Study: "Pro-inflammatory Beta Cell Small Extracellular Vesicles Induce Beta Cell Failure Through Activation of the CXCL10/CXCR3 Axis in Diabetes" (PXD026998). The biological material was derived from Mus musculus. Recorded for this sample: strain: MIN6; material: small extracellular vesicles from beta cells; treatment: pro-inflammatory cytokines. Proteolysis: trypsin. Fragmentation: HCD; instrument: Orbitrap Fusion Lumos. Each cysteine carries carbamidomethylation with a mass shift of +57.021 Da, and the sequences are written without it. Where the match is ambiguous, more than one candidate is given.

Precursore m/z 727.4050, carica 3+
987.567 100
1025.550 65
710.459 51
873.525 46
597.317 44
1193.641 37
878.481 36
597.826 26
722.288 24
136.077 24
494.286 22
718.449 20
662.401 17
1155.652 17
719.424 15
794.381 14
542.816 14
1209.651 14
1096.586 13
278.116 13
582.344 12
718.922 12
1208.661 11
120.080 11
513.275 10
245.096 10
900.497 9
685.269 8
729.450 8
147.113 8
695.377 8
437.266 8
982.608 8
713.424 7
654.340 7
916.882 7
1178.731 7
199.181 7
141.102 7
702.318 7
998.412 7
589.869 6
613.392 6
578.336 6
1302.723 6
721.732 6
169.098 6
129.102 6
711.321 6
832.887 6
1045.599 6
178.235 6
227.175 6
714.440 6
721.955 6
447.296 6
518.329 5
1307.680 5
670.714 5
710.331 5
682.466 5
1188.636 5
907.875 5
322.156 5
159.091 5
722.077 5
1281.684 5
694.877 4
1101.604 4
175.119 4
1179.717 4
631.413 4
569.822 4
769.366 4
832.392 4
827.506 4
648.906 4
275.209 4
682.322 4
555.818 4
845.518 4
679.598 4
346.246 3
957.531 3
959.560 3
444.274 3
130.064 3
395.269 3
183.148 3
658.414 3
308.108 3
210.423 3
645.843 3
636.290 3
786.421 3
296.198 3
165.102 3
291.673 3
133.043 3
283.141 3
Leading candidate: VRVELLYNPAFCSLATAKK (prob. 99%)
Modifications: only the fixed ones; Formula: C99H162N26O27S; Bonds covered: 13 of 18; Organism: Bos taurus; Order not shown by the fragments: V1-L6
Labelled peaks: y1 at 147.113 | y2 at 275.209 | y3 at 346.246 | y4 at 447.296 | y5 at 518.329 | y6 at 631.413 | y7 at 718.449 | y8 at 878.481 | y9 at 1025.550 | y9++ at 513.275 | y10 at 1096.586 | y11 at 1193.641 | y11++ at 597.317 | y12 at 1307.680 | y12++ at 654.340 | b6 at 710.459 | b7 at 873.525 | b7++ at 437.266 | b8 at 987.567 | b8++ at 494.286 | b9++ at 542.816 | b10 at 1155.652 | b10++ at 578.336 | b11 at 1302.723 | y1-H2O at 129.102 | b2-NH3++ at 120.080 | b10-NH3++ at 569.822 | a6 at 682.466 | p-NH3+++ at 721.732 | int PA-CO at 141.102 | int PA at 169.098 | int LL-CO at 199.181 | int LL at 227.175 | int YN at 278.116 | int NPA at 283.141 | int FC at 308.108 | immonium C(cam) at 133.043 | immonium Y at 136.077